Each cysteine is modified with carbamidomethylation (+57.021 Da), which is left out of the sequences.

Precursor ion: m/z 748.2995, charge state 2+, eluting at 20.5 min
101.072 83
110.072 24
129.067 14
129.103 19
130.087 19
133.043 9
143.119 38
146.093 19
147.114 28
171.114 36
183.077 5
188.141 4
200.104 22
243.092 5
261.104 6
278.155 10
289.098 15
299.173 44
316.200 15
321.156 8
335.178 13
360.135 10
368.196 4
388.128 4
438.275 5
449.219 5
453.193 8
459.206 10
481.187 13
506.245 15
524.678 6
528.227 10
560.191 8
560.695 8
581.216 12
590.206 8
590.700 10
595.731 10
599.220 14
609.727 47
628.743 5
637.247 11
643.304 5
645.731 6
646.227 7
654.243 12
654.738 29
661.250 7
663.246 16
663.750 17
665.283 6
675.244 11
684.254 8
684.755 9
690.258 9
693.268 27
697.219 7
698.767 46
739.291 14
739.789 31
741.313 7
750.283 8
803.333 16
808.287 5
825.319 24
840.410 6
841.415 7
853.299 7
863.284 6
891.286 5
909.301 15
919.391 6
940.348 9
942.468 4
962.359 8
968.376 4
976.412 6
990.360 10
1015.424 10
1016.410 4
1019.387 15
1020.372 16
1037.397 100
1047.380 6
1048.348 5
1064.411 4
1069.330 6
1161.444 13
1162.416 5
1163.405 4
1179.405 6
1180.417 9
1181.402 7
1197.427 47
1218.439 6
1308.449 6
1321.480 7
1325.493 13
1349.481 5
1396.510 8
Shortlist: {"VAQCPDCHGNGMK with a sodium ion in place of a proton (+21.982 Da); the site is not settled": 0.90}
Protein: Type I HSP40 co-chaperone (YDJ1, A0A1D8PSQ3) | Protein positions: 151-163 | Species: Candida albicans | Precursor neutral mass: 1494.584 Da
Explained peaks: {"101.07": "immonium Q", "110.07": "immonium H", "129.10": "y1-H2O", "130.09": "y1-NH3", "133.04": "immonium C(cam)", "143.12": "a2", "147.11": "y1", "171.11": "b2", "200.10": "int. AQ", "261.10": "int. QC-CO", "278.16": "y2", "289.10": "int. QC", "299.17": "b3", "335.18": "y3", "360.14": "int. AQC", "449.22": "y4", "459.21": "b4", "506.25": "y5", "581.22": "b10++", "590.21": "y10-H2O++", "590.70": "y10-NH3++", "599.22": "y10++", "609.73": "b11++", "643.30": "y6", "654.24": "y11-H2O++", "654.74": "y11-NH3++", "663.25": "y11++", "663.75": "y11++ M+1", "675.24": "b12++", "690.26": "y12-NH3++", "693.27": "b6", "698.77": "y12++", "739.29": "prec-H2O++", "739.79": "prec-NH3++", "803.33": "y7", "853.30": "b7", "940.35": "y8", "962.36": "a8", "990.36": "b8", "1019.39": "y9-H2O", "1020.37": "y9-NH3", "1037.40": "y9", "1047.38": "b9", "1197.43": "y10", "1218.44": "b11", "1308.45": "y11-NH3", "1325.49": "y11", "1349.48": "b12"}

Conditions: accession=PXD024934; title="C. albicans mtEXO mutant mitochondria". The biological source of the sample is Candida albicans. Proteins were digested with trypsin. Acquisition details: instrument LTQ Orbitrap Elite, fragmentation HCD.